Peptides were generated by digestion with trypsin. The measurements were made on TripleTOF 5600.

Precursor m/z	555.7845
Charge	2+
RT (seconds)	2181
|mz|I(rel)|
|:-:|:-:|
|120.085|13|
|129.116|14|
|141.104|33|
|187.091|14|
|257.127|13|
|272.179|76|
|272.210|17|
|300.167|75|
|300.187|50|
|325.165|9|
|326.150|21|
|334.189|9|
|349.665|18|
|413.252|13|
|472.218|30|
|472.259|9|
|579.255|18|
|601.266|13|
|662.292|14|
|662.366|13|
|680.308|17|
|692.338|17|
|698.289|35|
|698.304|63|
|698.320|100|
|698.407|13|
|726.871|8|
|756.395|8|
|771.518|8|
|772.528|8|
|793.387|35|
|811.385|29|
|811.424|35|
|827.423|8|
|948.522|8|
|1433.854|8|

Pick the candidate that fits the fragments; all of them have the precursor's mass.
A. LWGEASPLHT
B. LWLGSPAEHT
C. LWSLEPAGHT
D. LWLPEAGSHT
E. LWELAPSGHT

D (LWLPEAGSHT). Matched b and y ions by option: 3 for A, 6 for B, 3 for C, 8 for D and 3 for E.

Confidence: 0.99
Peak assignments: 257.127 is y2 | 272.179 is a2 | 300.167 is b2 | 326.150 is y3-H2O | 349.665 is y7++ | 413.252 is b3 | 472.218 is y5 | 579.255 is internal PEAGSH | 601.266 is y6 | 680.308 is y7-H2O | 698.304 is y7 | 793.387 is y8-H2O | 811.385 is y8